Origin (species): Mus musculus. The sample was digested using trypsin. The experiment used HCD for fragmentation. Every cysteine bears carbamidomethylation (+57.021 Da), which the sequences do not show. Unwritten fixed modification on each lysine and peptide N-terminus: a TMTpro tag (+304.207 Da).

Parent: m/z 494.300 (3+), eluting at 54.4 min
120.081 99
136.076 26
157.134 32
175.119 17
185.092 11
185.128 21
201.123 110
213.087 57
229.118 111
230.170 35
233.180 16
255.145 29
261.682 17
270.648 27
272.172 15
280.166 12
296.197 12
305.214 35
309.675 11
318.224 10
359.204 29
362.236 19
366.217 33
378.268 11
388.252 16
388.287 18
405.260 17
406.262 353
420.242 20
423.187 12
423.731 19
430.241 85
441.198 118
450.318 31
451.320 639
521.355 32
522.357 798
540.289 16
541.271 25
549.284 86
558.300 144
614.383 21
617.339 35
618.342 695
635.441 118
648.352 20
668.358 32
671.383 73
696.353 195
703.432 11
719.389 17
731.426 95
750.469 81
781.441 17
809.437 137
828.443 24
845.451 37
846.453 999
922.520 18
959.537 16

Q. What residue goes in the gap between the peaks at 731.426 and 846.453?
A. The difference is 115.027, which corresponds to aspartate (D), residue mass 115.027.

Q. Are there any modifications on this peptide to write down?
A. No modifications to list.

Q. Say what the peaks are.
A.
- 157.134: internal-LA-28
- 185.092: internal-PD-28
- 185.128: internal-LA
- 201.123: internal-DI-28
- 213.087: internal-PD
- 229.118: internal-DI
- 261.682: y2(2+)
- 305.214: tag ion
- 318.224: y3(2+)
- 378.268: a1
- 406.262: b1
- 441.198: internal-PDID
- 451.320: y1
- 522.357: y2
- 618.342: b3
- 635.441: y3
- 703.432: a4
- 731.426: b4
- 750.469: y4
- 828.443: b5-18
- 846.453: b5
- 959.537: b6

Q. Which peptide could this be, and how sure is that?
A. TPDIDLAK (0.99)
Probable second peptide in the scan: DEFLIQASPR, charge 3, m/z 493.94; its peaks: y1 175.119, y2 272.172, y3 359.204, y4 430.241, b2 549.284, y5 558.300, y6 671.383, b3 696.353, b4 809.437, b5 922.520